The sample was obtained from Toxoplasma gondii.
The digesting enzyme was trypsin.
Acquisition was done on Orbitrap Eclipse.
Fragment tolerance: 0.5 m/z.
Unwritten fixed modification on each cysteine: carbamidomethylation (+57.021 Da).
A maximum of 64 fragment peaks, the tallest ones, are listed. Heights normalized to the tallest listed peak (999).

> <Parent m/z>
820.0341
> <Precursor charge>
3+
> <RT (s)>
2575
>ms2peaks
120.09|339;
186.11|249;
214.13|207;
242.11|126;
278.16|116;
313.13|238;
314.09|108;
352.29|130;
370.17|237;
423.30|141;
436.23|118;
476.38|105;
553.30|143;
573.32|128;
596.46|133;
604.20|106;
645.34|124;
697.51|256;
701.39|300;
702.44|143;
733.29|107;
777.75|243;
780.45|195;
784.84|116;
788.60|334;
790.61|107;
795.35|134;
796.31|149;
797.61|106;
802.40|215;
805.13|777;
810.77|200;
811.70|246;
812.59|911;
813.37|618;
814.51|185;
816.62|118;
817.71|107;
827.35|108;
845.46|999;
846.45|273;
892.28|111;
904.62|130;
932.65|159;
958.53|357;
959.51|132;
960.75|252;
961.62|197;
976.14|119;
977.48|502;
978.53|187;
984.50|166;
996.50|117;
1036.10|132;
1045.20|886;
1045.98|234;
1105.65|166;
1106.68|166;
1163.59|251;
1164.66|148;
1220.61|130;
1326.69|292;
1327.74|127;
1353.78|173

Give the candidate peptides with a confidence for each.
AGPGSPAGGPTDSDADFLGSGAHSSSR, near certain

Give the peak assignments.
y9	845.46
y22(2+)	1045.20
y16(2+)	805.13
y10	958.53
imm(F)	120.09
y8	788.60
y7	701.39
y9 M+1	846.45
b5	370.17
y11	1105.65
y19(2+)	932.65
y7 M+1	702.44
y11(2+)	553.30
y9(2+)	423.30
y10 M+1	959.51
y22-H2O(2+)	1036.10
y12	1220.61
b5-H2O	352.29
y5	573.32
y4	436.23
y21(2+)	996.50

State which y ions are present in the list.
y4, y5, y7, y8, y9, y10, y11, y12, y16, y19, y21 and y22.

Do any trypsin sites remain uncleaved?
It has none.

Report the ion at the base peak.
Ion: y9. m/z: 845.46. Corresponds to the last 9 residues (GSGAHSSSR), charge 1+.

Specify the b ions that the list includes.
b5.